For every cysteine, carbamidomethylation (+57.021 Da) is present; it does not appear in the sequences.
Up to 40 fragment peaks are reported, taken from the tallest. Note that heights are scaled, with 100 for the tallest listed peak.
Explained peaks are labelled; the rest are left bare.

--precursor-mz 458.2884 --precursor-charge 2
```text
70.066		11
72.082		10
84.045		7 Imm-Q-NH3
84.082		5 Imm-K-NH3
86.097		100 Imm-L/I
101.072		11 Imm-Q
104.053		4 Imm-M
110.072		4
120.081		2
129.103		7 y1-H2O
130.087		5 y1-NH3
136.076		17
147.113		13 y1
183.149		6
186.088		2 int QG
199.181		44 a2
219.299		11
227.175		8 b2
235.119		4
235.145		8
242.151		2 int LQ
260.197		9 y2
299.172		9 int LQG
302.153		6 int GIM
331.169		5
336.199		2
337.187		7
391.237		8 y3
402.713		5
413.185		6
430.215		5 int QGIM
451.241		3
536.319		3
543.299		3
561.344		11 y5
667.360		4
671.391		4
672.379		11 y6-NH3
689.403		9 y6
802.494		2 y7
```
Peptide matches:
* LLQGIMLK: 0.99
Calculated mass: 914.5623 Da; Backbone bonds with an ion: 6 of 7; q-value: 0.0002; From protein: Phosphoenolpyruvate carboxykinase [GTP] (Pepck2, Q7JXB5); Precursor neutral mass: 914.562 Da; Order not shown by the fragments: G4-I5

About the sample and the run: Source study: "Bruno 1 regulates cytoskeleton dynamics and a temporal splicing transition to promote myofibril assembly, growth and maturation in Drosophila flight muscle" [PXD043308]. The biological material was derived from Drosophila melanogaster. Sample details: material: flight muscle. Digestion of the proteins employed trypsin. MS2 spectra: HCD, acquired on Q Exactive HF.